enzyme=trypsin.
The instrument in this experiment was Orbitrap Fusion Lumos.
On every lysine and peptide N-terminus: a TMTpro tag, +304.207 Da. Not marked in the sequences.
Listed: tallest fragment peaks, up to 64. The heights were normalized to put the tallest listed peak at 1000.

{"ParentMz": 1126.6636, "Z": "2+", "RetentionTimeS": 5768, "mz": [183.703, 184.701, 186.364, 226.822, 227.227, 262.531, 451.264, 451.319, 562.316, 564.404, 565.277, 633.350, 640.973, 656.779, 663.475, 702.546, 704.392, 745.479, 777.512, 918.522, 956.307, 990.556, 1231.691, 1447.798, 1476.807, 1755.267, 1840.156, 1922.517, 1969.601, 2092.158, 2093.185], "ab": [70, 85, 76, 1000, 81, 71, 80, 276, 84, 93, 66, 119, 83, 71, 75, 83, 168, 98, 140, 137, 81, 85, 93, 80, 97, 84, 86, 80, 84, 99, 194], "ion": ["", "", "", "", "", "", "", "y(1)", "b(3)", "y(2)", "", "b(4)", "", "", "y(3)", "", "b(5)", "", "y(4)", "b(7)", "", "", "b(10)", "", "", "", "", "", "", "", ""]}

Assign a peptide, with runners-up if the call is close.
GAEAALTALEMINVLK
Posterior probability: 0.99
Alternatives: none close

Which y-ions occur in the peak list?
y1, y2, y3 and y4.

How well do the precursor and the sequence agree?
Calculation gives m/z 1126.6626, hence an error of +0.9 ppm.